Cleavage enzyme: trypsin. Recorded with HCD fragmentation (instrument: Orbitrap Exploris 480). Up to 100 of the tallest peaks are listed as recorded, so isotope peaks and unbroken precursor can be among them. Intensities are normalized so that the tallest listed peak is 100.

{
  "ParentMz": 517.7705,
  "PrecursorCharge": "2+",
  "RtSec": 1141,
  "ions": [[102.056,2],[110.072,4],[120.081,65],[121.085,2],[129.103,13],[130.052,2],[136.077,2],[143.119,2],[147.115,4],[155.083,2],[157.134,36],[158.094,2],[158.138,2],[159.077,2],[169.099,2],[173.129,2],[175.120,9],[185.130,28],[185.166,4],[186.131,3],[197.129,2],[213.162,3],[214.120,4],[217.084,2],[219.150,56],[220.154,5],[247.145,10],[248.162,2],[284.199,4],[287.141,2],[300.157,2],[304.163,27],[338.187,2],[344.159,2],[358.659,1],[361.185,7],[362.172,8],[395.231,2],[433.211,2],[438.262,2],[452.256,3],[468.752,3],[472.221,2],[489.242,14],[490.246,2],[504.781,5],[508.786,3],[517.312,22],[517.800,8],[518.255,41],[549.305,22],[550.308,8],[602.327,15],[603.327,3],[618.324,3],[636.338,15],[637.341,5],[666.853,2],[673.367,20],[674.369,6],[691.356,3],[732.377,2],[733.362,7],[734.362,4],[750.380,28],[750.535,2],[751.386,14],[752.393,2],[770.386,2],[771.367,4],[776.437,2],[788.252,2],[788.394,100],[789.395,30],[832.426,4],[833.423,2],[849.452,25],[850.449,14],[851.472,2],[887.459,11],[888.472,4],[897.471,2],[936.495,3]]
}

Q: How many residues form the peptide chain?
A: 9 residues in total.

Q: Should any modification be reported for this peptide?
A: No.

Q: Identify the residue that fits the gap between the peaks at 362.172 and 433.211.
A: Observed 71.039, residue mass 71.037, matched to alanine (A).

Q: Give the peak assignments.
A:
m/z 175.120: y1
m/z 304.163: y2
m/z 361.185: y3
m/z 489.242: y4
m/z 602.327: y5
m/z 673.367: y6
m/z 788.394: y7
m/z 887.459: y8
m/z 247.145: b2
m/z 362.172: b3
m/z 433.211: b4
m/z 158.094: y1-NH3
m/z 472.221: y4-NH3
m/z 770.386: y7-H2O
m/z 771.367: y7-NH3
m/z 344.159: b3-H2O
m/z 219.150: a2
m/z 300.157: internal DAL
m/z 102.056: immonium E
m/z 120.081: immonium F
m/z 121.085: immonium F 13C
m/z 220.154: a2 13C
m/z 490.246: y4 13C
m/z 603.327: y5 13C
m/z 674.369: y6 13C
m/z 789.395: y7 13C

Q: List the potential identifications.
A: FVDALQGER - 99%
Likely also present: ALVNSPGFTK, 2+, precursor 517.29. Ions: y1 147.115, b2 185.130, y2 248.162, b3 284.199, y3 395.231, y4 452.256, y5 549.305, y6 636.338, y7 750.380, y8 849.452